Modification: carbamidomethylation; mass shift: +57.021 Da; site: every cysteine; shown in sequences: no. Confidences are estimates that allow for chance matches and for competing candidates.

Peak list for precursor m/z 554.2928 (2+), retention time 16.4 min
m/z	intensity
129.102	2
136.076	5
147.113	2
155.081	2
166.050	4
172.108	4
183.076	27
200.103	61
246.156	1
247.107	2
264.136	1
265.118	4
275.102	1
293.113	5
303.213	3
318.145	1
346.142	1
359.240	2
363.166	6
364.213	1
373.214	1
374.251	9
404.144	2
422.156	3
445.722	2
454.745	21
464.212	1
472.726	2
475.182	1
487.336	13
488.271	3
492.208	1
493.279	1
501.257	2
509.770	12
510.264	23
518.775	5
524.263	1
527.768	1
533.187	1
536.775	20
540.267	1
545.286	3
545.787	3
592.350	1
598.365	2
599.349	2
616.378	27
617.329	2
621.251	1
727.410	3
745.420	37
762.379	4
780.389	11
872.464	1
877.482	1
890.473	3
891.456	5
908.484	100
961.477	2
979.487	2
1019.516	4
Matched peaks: {"147.113": "y1+ +K", "303.213": "y2+ +R", "374.251": "y3+ +A", "487.336": "y4+ +I", "616.378": "y5+ +E", "745.420": "y6+ +E", "373.214": "y6++", "908.484": "y7+ +Y", "454.745": "y7++", "518.775": "y8++ +Q", "200.103": "b2+ +AQ", "363.166": "b3+ +Y", "492.208": "b4+ +E", "621.251": "b5+ +E", "961.477": "b8+ +IAR", "129.102": "y1-H2O+", "598.365": "y5-H2O+", "599.349": "y5-NH3+", "727.410": "y6-H2O+", "890.473": "y7-H2O+", "891.456": "y7-NH3+", "1019.516": "y8-NH3+", "509.770": "y8-H2O++", "510.264": "y8-NH3++", "183.076": "b2-NH3+", "346.142": "b3-NH3+", "475.182": "b4-NH3+", "472.726": "b8-NH3++", "172.108": "a2+", "464.212": "a4+", "545.286": "prec-H2O++", "265.118": "YE-CO internal", "275.102": "YE-H2O internal", "293.113": "YE internal", "404.144": "YEE-H2O internal", "422.156": "YEE internal", "136.076": "Y immonium", "545.787": "prec-H2O++ isotope"}
Possible identities:
#1 AQYEEIARK [secure]
Modifications: none
Precursor mass error: -0.9 ppm
Share of listed intensity explained: 86%

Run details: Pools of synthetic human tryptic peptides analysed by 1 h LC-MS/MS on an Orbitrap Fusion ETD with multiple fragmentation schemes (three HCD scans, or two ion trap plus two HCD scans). Recorded for this sample: run type: standard. The data were collected using HCD fragmentation. These are synthetic peptides, not a digest.